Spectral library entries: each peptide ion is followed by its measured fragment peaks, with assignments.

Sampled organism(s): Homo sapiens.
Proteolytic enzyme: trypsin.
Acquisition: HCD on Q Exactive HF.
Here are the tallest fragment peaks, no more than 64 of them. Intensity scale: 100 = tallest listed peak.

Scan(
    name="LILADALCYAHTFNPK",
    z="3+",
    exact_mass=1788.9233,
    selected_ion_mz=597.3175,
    peak_list={129.102: (17, "y1-H2O"), 130.086: (6, "y1-NH3"), 136.076: (13, "Imm-Y"), 147.113: (12, "y1"), 157.133: (15, "internal LA-CO"), 159.076: (4, "internal AD-CO"), 169.133: 7, 175.118: 6, 185.128: (12, "internal LA"), 187.071: (9, "internal AD"), 197.129: 8, 199.180: (100, "a2"), 211.144: 10, 212.103: (5, "internal NP"), 217.136: 4, 226.155: (6, "y2-H2O"), 227.175: (38, "b2"), 230.113: 6, 244.165: (28, "y2"), 258.108: (16, "internal ADA"), 260.196: 4, 288.137: (4, "internal ALC"), 300.155: (28, "internal LAD"), 343.198: 6, 358.209: (9, "y3"), 371.191: (15, "internal LADA"), 391.237: 4, 403.165: (5, "internal DALC"), 453.281: 8, 456.283: 6, 478.268: 7, 500.222: (7, "internal HTFN"), 505.279: (9, "y4"), 541.258: 4, 550.297: 4, 566.366: 7, 589.304: (4, "y5-NH3"), 606.324: (14, "y5"), 607.319: 11, 611.351: 14, 632.813: (6, "y11^2"), 633.308: 7, 679.332: 3, 690.320: (9, "y12^2"), 720.401: 9, 721.408: 11, 722.399: 5, 724.434: 5, 725.844: (12, "y13^2"), 743.381: (20, "y6"), 782.379: (8, "y14^2"), 782.885: (9, "y14^2 iso1"), 814.417: (14, "y7"), 837.327: 8, 851.440: 7, 934.570: 5, 950.419: 5, 977.481: (18, "y8"), 1063.481: 5, 1080.492: (37, "y9"), 1193.575: (10, "y10"), 1208.525: 4, 1321.613: 4, 1379.641: (8, "y12")}
)
Estimated confidence: 99%

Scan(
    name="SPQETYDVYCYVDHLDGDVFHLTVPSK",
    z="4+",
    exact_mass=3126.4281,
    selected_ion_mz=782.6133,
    peak_list={226.118: (17, "internal PQ"), 230.112: (5, "internal QE-CO"), 234.144: (15, "y2"), 237.122: (22, "internal TY-CO"), 241.080: 5, 251.149: (7, "internal HL"), 253.092: (7, "internal DH"), 258.107: (9, "internal QE"), 265.116: (5, "internal TY"), 267.078: (5, "internal YC"), 279.096: (14, "internal YD"), 295.139: (8, "b3-H2O"), 313.149: (10, "b3"), 313.186: (11, "y3-H2O"), 331.196: (100, "y3"), 342.127: 6, 355.159: (15, "internal PQE"), 378.164: (8, "internal YDV"), 380.143: (22, "internal TYD"), 391.230: (15, "y7^2"), 430.263: (12, "y4"), 442.191: (16, "b4"), 491.176: 9, 514.299: (6, "y9^2"), 525.228: (6, "b5-H2O"), 531.312: (18, "y5"), 543.239: (8, "b5"), 620.216: 8, 644.395: (25, "y6"), 732.334: 6, 734.295: (6, "internal PQETYD"), 736.685: (6, "y19^3"), 752.317: 5, 756.850: 5, 761.105: 7, 761.352: 8, 784.352: 6, 808.378: 6, 821.328: (12, "b7"), 833.361: 5, 840.420: (10, "y15^2"), 880.884: 7, 889.944: 6, 894.383: 7, 902.382: (5, "b8-H2O"), 920.394: (10, "b8"), 928.523: (7, "y8"), 930.412: 6, 939.426: 5, 966.466: 5, 968.471: 5, 971.489: (7, "y17^2"), 987.934: 5, 1018.389: 5, 1022.991: (14, "y18^2"), 1027.593: (5, "y9"), 1104.521: (23, "y19^2"), 1154.056: (6, "y20^2"), 1181.444: 7, 1199.643: (8, "y11"), 1211.573: (11, "y21^2"), 1280.521: 7, 1314.663: (12, "y12"), 1427.723: 6}
)
Estimated confidence: 99%

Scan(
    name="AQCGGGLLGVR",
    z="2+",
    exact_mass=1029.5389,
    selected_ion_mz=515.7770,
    peak_list={72.081: (9, "Imm-V"), 84.045: (10, "Imm-Q-NH3"), 84.081: 3, 86.097: (100, "Imm-L/I"), 89.071: 73, 92.384: 3, 101.071: (15, "Imm-Q"), 105.066: 3, 120.081: 3, 129.102: 7, 130.086: 3, 136.075: 2, 147.113: 8, 155.081: 6, 157.133: 4, 158.092: (3, "y1-NH3"), 159.091: 4, 166.050: 18, 172.108: (7, "a2"), 173.128: 13, 175.119: (19, "y1"), 183.076: (55, "b2-NH3"), 185.128: 2, 199.180: (7, "internal LL-CO"), 200.103: (65, "b2"), 201.123: 9, 215.048: 3, 216.097: 4, 227.175: (5, "internal LL"), 229.117: 2, 232.075: (3, "internal QC"), 257.160: (3, "y2-NH3"), 260.196: 6, 272.069: 2, 286.085: (4, "b3-NH3"), 303.111: (6, "b3"), 314.181: (3, "y3-NH3"), 330.165: 4, 331.208: (15, "y3"), 360.170: 3, 373.280: 4, 386.112: 5, 388.164: 4, 406.746: 5, 427.269: (3, "y4-NH3"), 444.292: (12, "y4"), 471.253: 11, 498.261: 4, 498.753: 4, 502.321: 4, 557.377: (3, "y5"), 592.249: 2, 601.389: 3, 614.397: (6, "y6"), 671.418: (7, "y7"), 691.317: 3, 702.438: 7, 728.439: (23, "y8"), 804.397: 3, 813.468: 2, 814.437: 2, 831.448: (56, "y9"), 917.527: 4, 942.478: (4, "y10-NH3")}
)
Estimated confidence: 99%